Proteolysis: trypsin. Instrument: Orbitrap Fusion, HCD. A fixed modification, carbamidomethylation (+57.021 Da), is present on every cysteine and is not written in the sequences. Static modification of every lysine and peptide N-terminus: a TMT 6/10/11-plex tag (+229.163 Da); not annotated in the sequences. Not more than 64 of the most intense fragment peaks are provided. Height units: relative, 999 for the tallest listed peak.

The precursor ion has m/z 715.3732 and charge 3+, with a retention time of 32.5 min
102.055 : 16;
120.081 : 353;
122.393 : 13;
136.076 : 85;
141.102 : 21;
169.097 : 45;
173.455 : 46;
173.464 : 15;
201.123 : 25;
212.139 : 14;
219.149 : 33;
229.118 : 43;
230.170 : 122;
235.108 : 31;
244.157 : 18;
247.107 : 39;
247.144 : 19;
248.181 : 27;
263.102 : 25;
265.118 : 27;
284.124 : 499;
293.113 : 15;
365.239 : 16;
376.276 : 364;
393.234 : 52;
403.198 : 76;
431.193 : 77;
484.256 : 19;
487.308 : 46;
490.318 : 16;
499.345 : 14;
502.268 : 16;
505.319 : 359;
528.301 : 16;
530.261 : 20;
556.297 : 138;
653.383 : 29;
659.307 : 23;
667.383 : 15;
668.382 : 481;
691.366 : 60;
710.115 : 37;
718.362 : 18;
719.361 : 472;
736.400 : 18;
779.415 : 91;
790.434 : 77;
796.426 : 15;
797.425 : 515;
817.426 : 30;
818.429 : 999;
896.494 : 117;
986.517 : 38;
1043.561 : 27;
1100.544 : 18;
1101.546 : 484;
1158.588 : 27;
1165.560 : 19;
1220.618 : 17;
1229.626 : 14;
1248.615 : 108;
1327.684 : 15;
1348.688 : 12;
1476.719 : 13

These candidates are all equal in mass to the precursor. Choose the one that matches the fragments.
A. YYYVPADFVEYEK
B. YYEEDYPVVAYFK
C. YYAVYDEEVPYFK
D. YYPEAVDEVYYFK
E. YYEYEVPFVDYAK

Option: A; peptide: YYYVPADFVEYEK. Ion matches (b and y): 16 for A, 3 for B, 3 for C, 3 for D and 3 for E.

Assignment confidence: very high
Labelled peaks: 376.276 is y1 +K, 505.319 is y2 +E, 668.382 is y3 +Y, 797.425 is y4 +E, 896.494 is y5 +V, 1043.561 is y6 +F, 1158.588 is y7 +D, 1229.626 is y8 +A, 393.234 is b1 +Y, 556.297 is b2 +Y, 719.361 is b3 +Y, 818.429 is b4 +V, 986.517 is b6 +PA, 1101.546 is b7 +D, 1248.615 is b8 +F, 1476.719 is b10 +VE, 487.308 is y2-H2O, 244.157 is y2-H2O(2+), 779.415 is y4-H2O, 365.239 is a1, 528.301 is a2, 691.366 is a3, 790.434 is a4, 1220.618 is a8, 141.102 is PA-CO internal, 169.097 is PA internal, 201.123 is VE-CO internal, 219.149 is FV-CO internal, 229.118 is VE internal, 235.108 is DF-CO internal, 247.144 is FV internal, 263.102 is DF internal, 265.118 is EY-CO internal, 284.124 is PAD internal, 293.113 is EY internal, 431.193 is PADF internal, 530.261 is PADFV internal, 659.307 is PADFVE internal, 102.055 is imm. E, 120.081 is imm. F, 136.076 is imm. Y, 230.170 is tag ion